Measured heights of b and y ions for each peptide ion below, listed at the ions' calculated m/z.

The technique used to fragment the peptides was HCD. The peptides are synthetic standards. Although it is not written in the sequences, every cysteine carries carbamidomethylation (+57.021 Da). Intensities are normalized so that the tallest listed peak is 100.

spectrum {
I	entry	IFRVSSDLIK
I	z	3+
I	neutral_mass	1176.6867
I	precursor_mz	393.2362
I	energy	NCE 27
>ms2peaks
532.81/100 [y9++]
805.42/22 [b7]
147.11/14 [y1]
918.50/14 [b8]
459.27/8 [y8++]
260.20/5 [y2]
373.28/5 [y3]
575.34/3 [y5]
662.37/2 [y6]
403.21/1 [b7++]
488.31/1 [y4]
761.44/1 [y7]
}

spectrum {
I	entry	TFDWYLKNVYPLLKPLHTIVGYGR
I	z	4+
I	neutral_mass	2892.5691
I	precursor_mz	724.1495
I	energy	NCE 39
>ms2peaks
1112.62/100 [y10]
551.29/32 [y5]
765.43/26 [y7]
452.23/22 [y4]
782.47/21 [y14++]
364.15/19 [b3]
902.48/19 [y8]
664.38/17 [y6]
556.81/16 [y10++]
1068.51/16 [b8]
249.12/14 [b2]
620.86/14 [y11++]
175.12/11 [y1]
1240.72/11 [y11]
451.75/10 [y8++]
1167.58/10 [b9]
713.29/8 [b5]
1015.57/7 [y9]
826.38/6 [b6]
550.23/5 [b4]
1353.80/5 [y12]
677.40/4 [y12++]
733.95/4 [y13++]
891.48/4 [b14++]
954.47/4 [b7]
395.20/3 [y3]
1466.88/3 [y13]
1563.94/3 [y14]
232.14/2 [y2]
864.00/2 [y15++]
1034.61/2 [y18++]
}

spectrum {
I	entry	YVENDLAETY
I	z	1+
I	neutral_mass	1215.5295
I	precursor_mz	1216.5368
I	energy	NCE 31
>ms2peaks
621.25/100 [b5]
263.14/85 [b2]
392.18/65 [b3]
506.22/30 [b4]
283.13/24 [y2]
734.34/16 [b6]
182.08/14 [y1]
805.37/12 [b7]
934.42/5 [b8]
412.17/3 [y3]
596.29/2 [y5]
}

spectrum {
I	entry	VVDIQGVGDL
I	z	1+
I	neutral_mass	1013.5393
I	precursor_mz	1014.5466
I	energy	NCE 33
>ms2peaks
314.17/100 [b3]
199.14/18 [b2]
612.34/15 [b6]
427.26/12 [b4]
588.30/5 [y6]
132.10/4 [y1]
247.13/4 [y2]
304.15/4 [y3]
460.24/4 [y5]
555.31/4 [b5]
403.22/2 [y4]
711.40/2 [b7]
}

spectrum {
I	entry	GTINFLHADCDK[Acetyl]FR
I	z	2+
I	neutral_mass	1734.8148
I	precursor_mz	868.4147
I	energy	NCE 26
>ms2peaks
1090.47/100 [y8]
953.41/67 [y7]
1203.56/39 [y9]
732.84/32 [y11++]
882.38/31 [y6]
545.74/27 [y8++]
767.35/24 [y5]
783.41/23 [b7]
492.29/22 [y3]
789.38/18 [y12++]
533.27/14 [b5]
854.45/14 [b8]
675.82/12 [y10++]
1350.63/12 [y10]
602.28/10 [y9++]
1244.54/10 [b11]
175.12/9 [y1]
969.48/9 [b9]
1464.67/8 [y11]
386.20/7 [b4]
646.36/7 [b6]
322.19/5 [y2]
839.90/5 [y13++]
1414.64/4 [b12]
1561.71/2 [b13]
272.16/1 [b3]
}

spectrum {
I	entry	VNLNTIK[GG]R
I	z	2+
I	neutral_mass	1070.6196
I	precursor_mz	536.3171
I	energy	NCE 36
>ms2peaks
745.43/100 [y5]
858.52/75 [y6]
214.12/69 [b2]
631.39/53 [y4]
175.12/30 [y1]
972.56/25 [y7]
530.34/23 [y3]
417.26/19 [y2]
327.20/6 [b3]
429.76/2 [y6++]
441.25/2 [b4]
}

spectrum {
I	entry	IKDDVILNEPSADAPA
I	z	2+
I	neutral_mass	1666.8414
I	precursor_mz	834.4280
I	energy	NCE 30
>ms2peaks
187.11/100 [y2]
684.39/10 [b6]
1481.75/9 [b14]
628.29/8 [y7]
1040.56/8 [b9]
258.14/7 [y3]
571.31/7 [b5]
797.48/6 [b7]
911.52/3 [b8]
1410.71/3 [b13]
472.24/2 [b4]
705.86/1 [b13++]
757.34/1 [y8]
}

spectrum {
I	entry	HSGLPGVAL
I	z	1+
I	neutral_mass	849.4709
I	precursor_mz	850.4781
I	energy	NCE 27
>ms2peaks
456.28/100 [y5]
395.20/99 [b4]
648.35/46 [b7]
719.38/31 [b8]
225.10/10 [b2]
282.12/10 [b3]
569.37/7 [y6]
549.28/5 [b6]
492.26/4 [b5]
626.39/3 [y7]
}

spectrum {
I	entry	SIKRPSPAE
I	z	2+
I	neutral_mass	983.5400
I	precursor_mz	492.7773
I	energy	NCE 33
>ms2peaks
784.43/100 [y7]
316.15/27 [y3]
419.25/24 [b8++]
656.34/24 [y6]
669.40/24 [b6]
148.06/23 [y1]
837.49/22 [b8]
485.32/15 [b4]
383.73/13 [b7++]
392.72/13 [y7++]
201.12/12 [b2]
500.24/8 [y5]
449.26/6 [y8++]
335.21/4 [b6++]
}

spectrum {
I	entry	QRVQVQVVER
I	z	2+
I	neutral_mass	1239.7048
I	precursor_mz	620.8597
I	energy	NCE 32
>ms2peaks
175.12/100 [y1]
956.55/42 [y8]
1066.60/37 [b9]
630.36/25 [y5]
838.49/23 [b7]
729.43/20 [y6]
739.42/18 [b6]
857.48/18 [y7]
285.17/17 [b2]
370.21/15 [b6++]
937.56/14 [b8]
403.23/12 [y3]
502.30/9 [y4]
419.75/8 [b7++]
611.36/8 [b5]
304.16/6 [y2]
512.29/5 [b4]
556.83/5 [y9++]
}

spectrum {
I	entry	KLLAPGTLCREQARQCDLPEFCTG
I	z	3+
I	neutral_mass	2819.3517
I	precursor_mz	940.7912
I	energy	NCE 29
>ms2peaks
1198.03/100 [y20++]
1290.09/42 [y22++]
1233.55/32 [y21++]
426.31/31 [b4]
999.50/29 [b17++]
1346.64/20 [y23++]
1169.09/17 [b20++]
355.27/12 [b3]
710.28/11 [y6]
823.37/11 [y7]
1056.05/11 [b18++]
242.19/10 [b2]
177.09/9 [y2]
337.12/9 [y3]
1242.63/8 [b21++]
1149.51/7 [y19++]
484.19/3 [y4]
}

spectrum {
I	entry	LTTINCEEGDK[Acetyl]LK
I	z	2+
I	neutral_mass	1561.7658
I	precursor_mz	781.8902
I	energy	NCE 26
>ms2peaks
1134.51/100 [y9]
1020.47/37 [y8]
860.44/25 [y7]
602.35/23 [y5]
674.82/21 [y11++]
1247.59/21 [y10]
215.14/20 [b2]
731.39/20 [y6]
1348.64/20 [y11]
567.76/18 [y9++]
316.19/13 [b3]
430.30/10 [y3]
725.35/9 [y12++]
147.11/8 [y1]
624.30/8 [y10++]
543.31/7 [b5]
260.20/6 [y2]
429.27/6 [b4]
545.33/4 [y4]
510.74/3 [y8++]
1449.69/3 [y12]
703.34/2 [b6]
961.43/1 [b8]
1303.58/1 [b11]
1416.67/1 [b12]
}